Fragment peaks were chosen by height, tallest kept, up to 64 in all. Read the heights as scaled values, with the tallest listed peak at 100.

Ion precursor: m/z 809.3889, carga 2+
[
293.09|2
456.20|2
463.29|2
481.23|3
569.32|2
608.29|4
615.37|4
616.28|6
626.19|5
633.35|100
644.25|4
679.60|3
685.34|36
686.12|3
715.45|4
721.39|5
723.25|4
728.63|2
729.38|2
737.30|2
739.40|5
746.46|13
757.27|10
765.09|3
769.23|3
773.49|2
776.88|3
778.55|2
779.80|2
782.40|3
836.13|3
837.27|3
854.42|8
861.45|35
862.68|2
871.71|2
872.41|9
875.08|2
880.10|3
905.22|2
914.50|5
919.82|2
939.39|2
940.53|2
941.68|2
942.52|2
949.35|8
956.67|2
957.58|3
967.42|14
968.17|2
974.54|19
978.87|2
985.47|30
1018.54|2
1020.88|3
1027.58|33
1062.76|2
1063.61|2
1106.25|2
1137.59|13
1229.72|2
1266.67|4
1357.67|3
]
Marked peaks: y5 = 633.35 | y6 = 746.46 | y7 = 861.45 | y8 = 974.54 | y9 = 1137.59 | y9(2+) = 569.32 | y10 = 1266.67 | y11(2+) = 715.45 | b4 = 481.23 | b5 = 644.25 | b6 = 757.27 | b7 = 872.41 | b8 = 985.47 | b11 = 1357.67 | y5-18 = 615.37 | y8-18 = 956.67 | b4-18 = 463.29 | b5-18 = 626.19 | b6-18 = 739.40 | b7-18 = 854.42 | b8-18 = 967.42
Candidate sequences: {"STYEYIDIPFQNK": 0.99}
Calculated monoisotopic mass: 1616.7722 Da
Intensity explained: 62%
Bond coverage: 8 of 12
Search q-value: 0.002
Observed mass: 1616.763 Da

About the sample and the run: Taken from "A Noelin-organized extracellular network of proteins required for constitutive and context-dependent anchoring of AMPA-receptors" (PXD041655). Species in the dataset: Mus musculus and Rattus norvegicus. Sample conditions: method: Orbitrap Elite, nanoLC-MS/MS, CID top-10, positive; genotype: wild type; treatment: affinity purification with anti-His-tag antibody. Digestion was done with trypsin. Note that fragmentation was by CID. Fragment m/z values are accurate only to about 0.5.